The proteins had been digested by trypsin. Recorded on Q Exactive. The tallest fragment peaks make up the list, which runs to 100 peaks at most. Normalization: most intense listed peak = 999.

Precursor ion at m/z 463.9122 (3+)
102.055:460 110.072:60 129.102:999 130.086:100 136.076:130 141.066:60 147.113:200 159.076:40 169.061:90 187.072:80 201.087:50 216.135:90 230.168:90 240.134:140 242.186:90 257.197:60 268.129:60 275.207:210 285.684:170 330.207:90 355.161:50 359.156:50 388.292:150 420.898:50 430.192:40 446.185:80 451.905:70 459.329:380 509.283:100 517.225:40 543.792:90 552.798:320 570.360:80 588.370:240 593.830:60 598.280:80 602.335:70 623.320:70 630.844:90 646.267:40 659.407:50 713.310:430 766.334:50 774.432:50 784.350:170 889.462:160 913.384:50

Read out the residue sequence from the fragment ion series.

The precursor's neutral mass is 1388.715 Da, given m/z 463.9122 and charge 3+.

The y series is read from the C-terminus and starts from water plus a proton (19.018):
y1 147.113: +128.095 = K
y2 275.207: +128.094 = K
y3 388.292: +113.085 = L/I
y4 459.329: +71.037 = A
y5 588.370: +129.041 = E
y6 659.407: +71.037 = A
y7 774.432: +115.025 = D
y8 889.462: +115.030 = D
Last y -> MH+ (whole peptide): 500.26 = an unresolved gap

These steps get as far as <500.26>DDAEALKK, leaving the gaps open. L stands for leucine or isoleucine, which have the same mass.

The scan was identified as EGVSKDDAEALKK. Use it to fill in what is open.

The gap of 500.26 is EGVSK, calculated 500.259.
Its calculated mass is 1388.715 Da, and the precursor gives 1388.715.

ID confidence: secure
Ion assignments: 102.055 -> a1; 129.102 -> y1-H2O; 130.086 -> y1-NH3; 147.113 -> y1; 159.076 -> a2; 169.061 -> b2-H2O; 187.072 -> b2; 201.087 -> AE internal; 216.135 -> SK internal; 230.168 -> y4(2+); 242.186 -> LK internal; 257.197 -> y2-H2O; 268.129 -> b3-H2O; 275.207 -> y2; 285.684 -> y5-H2O(2+); 330.207 -> y6(2+); 355.161 -> b4-H2O; 359.156 -> KDD internal; 388.292 -> y3; 420.898 -> y12(3+); 430.192 -> KDDA internal; 446.185 -> SKDD internal; 459.329 -> y4; 509.283 -> y9(2+); 543.792 -> y10-H2O(2+); 552.798 -> y10(2+); 570.360 -> y5-H2O; 588.370 -> y5; 598.280 -> b6-H2O; 602.335 -> y11(2+); 630.844 -> y12(2+); 659.407 -> y6; 713.310 -> b7-H2O; 774.432 -> y7; 784.350 -> b8-H2O; 889.462 -> y8; 913.384 -> b9-H2O